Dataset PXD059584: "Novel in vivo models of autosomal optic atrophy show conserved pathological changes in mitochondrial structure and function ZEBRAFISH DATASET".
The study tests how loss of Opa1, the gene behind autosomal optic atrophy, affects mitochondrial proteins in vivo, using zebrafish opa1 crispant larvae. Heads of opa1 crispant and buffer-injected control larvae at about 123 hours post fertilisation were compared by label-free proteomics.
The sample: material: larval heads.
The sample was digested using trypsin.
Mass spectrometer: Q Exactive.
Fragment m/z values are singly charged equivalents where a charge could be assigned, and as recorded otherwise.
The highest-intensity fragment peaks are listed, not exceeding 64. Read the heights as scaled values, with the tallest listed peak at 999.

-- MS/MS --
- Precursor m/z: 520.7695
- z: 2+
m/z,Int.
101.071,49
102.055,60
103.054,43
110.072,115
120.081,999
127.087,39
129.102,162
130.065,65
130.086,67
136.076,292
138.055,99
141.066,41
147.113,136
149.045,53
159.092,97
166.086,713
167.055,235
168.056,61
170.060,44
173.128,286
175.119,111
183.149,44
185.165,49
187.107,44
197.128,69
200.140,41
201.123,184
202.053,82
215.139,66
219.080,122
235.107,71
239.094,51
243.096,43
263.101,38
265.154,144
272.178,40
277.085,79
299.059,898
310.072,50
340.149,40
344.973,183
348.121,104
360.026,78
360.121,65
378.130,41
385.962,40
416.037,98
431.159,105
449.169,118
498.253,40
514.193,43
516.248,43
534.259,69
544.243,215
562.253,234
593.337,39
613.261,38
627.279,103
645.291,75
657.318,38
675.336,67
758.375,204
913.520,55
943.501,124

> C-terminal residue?
Phenylalanine (F).

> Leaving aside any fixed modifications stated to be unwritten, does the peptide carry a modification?
Yes, record oxidation on M2.

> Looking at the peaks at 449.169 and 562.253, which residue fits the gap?
The difference is 113.084, which corresponds to leucine or isoleucine (L/I), residue mass 113.084.

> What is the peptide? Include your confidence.
#1 AM(ox)ETLITVF, probability 0.99

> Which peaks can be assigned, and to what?
102.06  imm(E)
120.08  imm(F)
166.09  y1
219.08  b2
265.15  y2
348.12  b3
360.12  M(ox)ET-H2O internal
378.13  M(ox)ET internal
431.16  b4-H2O
449.17  b4
498.25  b5-CH4SO
534.26  a5
544.24  b5-H2O
562.25  b5
675.34  b6
758.38  b7-H2O

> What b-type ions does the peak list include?
b2, b3, b4, b5 and b6.

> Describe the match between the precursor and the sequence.
The error is -1.5 ppm relative to the theoretical m/z of 520.7703.

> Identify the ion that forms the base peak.
m/z 120.081: imm(F), the immonium ion of phenylalanine.

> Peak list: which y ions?
y1 and y2.